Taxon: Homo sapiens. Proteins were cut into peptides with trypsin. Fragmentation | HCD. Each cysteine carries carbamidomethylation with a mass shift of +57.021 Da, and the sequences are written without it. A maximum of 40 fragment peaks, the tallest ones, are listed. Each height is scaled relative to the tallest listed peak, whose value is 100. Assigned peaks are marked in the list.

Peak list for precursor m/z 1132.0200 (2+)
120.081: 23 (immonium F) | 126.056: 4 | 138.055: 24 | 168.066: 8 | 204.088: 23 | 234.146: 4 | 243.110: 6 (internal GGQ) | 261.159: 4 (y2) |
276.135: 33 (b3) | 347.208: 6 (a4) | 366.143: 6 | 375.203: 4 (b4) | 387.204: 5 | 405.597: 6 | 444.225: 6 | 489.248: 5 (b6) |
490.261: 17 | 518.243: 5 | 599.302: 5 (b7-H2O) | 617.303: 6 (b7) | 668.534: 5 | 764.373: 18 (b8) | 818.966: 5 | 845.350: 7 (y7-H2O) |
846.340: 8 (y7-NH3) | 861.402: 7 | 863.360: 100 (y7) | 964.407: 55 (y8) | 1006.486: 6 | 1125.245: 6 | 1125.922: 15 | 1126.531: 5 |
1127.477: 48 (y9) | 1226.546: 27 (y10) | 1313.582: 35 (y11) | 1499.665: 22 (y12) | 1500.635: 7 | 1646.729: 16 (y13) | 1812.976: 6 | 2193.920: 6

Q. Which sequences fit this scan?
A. AGFVGGQFWSVYTPCDTQ(+0.98)NK (85%); or AGFVGGQFWSVYTPCDTQN(+0.98)K (10%)

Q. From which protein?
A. Dipeptidase 1 (DPEP1, P16444), residues 73 to 92.

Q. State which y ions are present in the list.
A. y2, y7, y8, y9, y10, y11, y12 and y13.

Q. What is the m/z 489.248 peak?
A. m/z 489.248 represents b6, namely the first 6 residues (AGFVGG), charge 1+.

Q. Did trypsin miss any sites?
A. No, none.